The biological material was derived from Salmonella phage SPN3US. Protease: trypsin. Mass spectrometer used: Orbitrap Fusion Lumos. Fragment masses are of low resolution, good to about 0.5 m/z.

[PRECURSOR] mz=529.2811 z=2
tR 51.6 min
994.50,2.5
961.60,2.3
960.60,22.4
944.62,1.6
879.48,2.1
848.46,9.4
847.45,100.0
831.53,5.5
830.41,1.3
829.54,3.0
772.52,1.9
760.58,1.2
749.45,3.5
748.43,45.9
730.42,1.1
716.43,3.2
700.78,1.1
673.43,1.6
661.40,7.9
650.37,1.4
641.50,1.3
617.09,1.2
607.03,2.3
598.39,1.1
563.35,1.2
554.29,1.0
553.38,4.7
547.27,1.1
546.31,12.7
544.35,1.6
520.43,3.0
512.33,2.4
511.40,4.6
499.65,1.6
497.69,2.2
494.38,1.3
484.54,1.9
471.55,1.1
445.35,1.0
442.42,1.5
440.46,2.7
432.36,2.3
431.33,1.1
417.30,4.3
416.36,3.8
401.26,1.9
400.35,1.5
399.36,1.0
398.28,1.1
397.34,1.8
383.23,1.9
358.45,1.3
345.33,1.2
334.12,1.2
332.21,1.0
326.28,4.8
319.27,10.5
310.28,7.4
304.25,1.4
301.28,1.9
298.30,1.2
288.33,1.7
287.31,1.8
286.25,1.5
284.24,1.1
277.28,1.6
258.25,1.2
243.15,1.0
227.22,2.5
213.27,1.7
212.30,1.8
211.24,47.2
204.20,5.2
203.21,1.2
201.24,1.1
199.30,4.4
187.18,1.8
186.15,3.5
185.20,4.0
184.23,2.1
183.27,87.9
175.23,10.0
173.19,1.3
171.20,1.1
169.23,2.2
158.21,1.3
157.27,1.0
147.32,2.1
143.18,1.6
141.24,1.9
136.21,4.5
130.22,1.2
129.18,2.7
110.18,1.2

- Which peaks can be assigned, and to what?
  y1+ +R 175.23, y3+ +LE 417.30, y4+ +E 546.31, y5+ +D 661.40, y6+ +S 748.43, y7+ +V 847.45, y8+ +I 960.60, b2+ +PI 211.24, b3+ +V 310.28, b5+ +SD 512.33, y7-H2O+ 829.54, a2+ 183.27, precursor-H2O++ 520.43, y4+ isotope 547.27, y6+ isotope 749.45, y7-H2O+ isotope 830.41, y7+ isotope 848.46, y8+ isotope 961.60

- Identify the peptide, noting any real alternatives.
  PIVSDELER
Posterior probability: 0.99

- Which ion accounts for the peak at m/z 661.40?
  The identity of the m/z 661.40 peak is y5+: the last 5 residues (DELER), charge 1+.